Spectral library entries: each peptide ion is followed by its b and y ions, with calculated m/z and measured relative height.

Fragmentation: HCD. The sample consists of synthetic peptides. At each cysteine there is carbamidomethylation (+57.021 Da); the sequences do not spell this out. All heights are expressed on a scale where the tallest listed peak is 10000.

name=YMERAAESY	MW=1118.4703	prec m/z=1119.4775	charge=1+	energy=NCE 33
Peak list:
182.081 100 = y1 | 295.111 1000 = b2 | 424.154 500 = b3 | 540.230 400 = y5 |
580.255 3000 = b4 | 651.292 700 = b5 | 696.331 3101 = y6 | 722.329 600 = b6 |
825.374 400 = y7 | 851.372 4099 = b7 | 938.404 1200 = b8 | 956.414 10000 = y8

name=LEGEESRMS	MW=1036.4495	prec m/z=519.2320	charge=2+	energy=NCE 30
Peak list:
106.050 100 = y1 | 237.090 100 = y2 | 243.134 3501 = b2 | 300.155 500 = b3 |
393.191 200 = y3 | 401.190 200 = b7 2+ | 429.198 200 = b4 | 462.690 100 = y8 2+ |
480.223 1200 = y4 | 609.266 1500 = y5 | 738.309 500 = y6 | 795.330 10000 = y7 |
801.374 200 = b7 | 924.373 2300 = y8

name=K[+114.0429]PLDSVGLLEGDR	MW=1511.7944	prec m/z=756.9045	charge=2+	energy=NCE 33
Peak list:
175.119 2100 = y1 | 340.198 2200 = b2 | 347.167 2000 = y3 | 453.282 3799 = b3 |
476.210 1200 = y4 | 568.309 1700 = b4 | 589.294 1600 = y5 | 635.836 2400 = y12 2+ |
655.341 600 = b5 | 702.378 900 = y6 | 754.409 900 = b6 | 759.400 5098 = y7 |
811.431 300 = b7 | 858.468 1700 = y8 | 924.515 600 = b8 | 945.500 6099 = y9 |
1037.599 400 = b9 | 1060.527 6802 = y10 | 1166.642 400 = b10 | 1173.611 6001 = y11 |
1270.664 10000 = y12 | 1338.690 200 = b12

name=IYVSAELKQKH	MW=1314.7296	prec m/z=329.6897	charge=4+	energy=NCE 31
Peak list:
156.077 10000 = y1 | 270.666 400 = y4 2+ | 277.155 3101 = b2 | 284.172 800 = y2 |
327.208 1300 = y5 2+ | 376.223 700 = b3 | 391.730 600 = y6 2+ | 412.230 800 = y3 |
427.248 1100 = y7 2+ | 452.761 200 = b8 2+ | 463.255 500 = b4 | 470.764 1899 = y8 2+ |
520.298 400 = y9 2+ | 540.325 1400 = y4 | 653.409 700 = y5 | 782.452 400 = y6 |
853.489 100 = y7

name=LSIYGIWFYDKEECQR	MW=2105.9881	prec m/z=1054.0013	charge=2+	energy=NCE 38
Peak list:
175.119 2300 = y1 | 201.123 2800 = b2 | 303.178 600 = y2 | 314.207 600 = b3 |
463.208 2500 = y3 | 534.292 700 = b5 | 564.243 600 = y8 2+ | 592.251 3301 = y4 |
637.777 300 = y9 2+ | 721.293 2100 = y5 | 730.817 600 = y10 2+ | 758.380 300 = b12 2+ |
815.870 300 = y12 2+ | 849.388 10000 = y6 | 964.415 3601 = y7 | 1127.479 5298 = y8 |
1274.547 5698 = y9 | 1460.626 4700 = y10 | 1573.710 200 = y11 | 1630.732 1500 = y12

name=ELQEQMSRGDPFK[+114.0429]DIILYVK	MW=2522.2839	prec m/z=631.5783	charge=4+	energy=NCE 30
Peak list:
147.113 2100 = y1 | 243.134 900 = b2 | 246.181 1500 = y2 | 371.193 400 = b3 |
409.245 1899 = y3 | 500.235 200 = b4 | 522.329 2500 = y4 | 553.334 1700 = y8 2+ |
587.761 200 = b10 2+ | 588.993 300 = y14 3+ | 626.869 500 = y9 2+ | 632.673 600 = y15 3+ |
635.413 3601 = y5 | 675.395 10000 = y10 2+ | 718.373 1000 = y17 3+ | 748.497 2000 = y6 |
759.334 300 = b6 | 761.060 600 = y18 3+ | 863.524 4600 = y7 | 882.986 800 = y14 2+ |
948.506 1500 = y15 2+ | 1012.535 700 = y16 2+ | 1077.057 300 = y17 2+ | 1105.662 1000 = y8 |
1174.516 300 = b10 | 1349.783 200 = y10